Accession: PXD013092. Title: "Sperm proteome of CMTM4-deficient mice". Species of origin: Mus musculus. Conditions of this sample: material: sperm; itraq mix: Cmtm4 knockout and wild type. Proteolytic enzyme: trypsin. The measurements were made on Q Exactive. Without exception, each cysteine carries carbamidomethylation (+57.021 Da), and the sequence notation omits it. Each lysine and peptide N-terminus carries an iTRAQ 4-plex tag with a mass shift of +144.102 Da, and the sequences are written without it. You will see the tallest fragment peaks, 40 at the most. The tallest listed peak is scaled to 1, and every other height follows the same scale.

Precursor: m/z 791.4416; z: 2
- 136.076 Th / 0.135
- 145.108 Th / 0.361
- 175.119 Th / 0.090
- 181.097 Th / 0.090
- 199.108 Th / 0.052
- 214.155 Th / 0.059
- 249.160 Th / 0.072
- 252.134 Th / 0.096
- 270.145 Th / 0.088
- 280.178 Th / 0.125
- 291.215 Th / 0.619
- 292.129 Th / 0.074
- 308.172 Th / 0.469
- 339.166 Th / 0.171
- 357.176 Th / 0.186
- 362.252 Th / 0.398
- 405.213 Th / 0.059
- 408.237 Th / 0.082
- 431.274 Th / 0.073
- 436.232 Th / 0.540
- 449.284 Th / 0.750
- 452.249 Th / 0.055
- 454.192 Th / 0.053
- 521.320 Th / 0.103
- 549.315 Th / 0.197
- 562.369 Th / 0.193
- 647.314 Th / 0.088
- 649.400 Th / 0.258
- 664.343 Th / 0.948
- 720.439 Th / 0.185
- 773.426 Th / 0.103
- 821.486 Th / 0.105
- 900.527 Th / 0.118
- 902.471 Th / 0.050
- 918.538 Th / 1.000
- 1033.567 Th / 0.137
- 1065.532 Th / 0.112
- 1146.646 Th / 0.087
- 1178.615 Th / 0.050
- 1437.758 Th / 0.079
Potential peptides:
- YQLDPTASISAK | 0.99
Elemental formula: C65[13C]6H116N16[15N]2O22 | Calculated mass: 1580.8654 Da | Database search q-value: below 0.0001 | Protein: Non-selective voltage-gated ion channel VDAC2 (Vdac2, Q60930) | Residues whose order the peaks leave open: none
Assignments:
  291.22 y1
  362.25 y2
  449.28 y3
  562.37 y4
  649.40 y5
  720.44 y6
  821.49 y7
  918.54 y8
  1033.57 y9
  1146.65 y10
  308.17 b1
  436.23 b2
  549.32 b3
  664.34 b4
  431.27 y3-H2O
  900.53 y8-H2O
  647.31 b4-NH3
  280.18 a1
  408.24 a2
  521.32 a3
  181.10 internal PT-H2O
  199.11 internal PT
  252.13 internal PTA-H2O
  270.15 internal PTA
  357.18 internal QLD
  136.08 immonium Y
  145.11 cleaved tag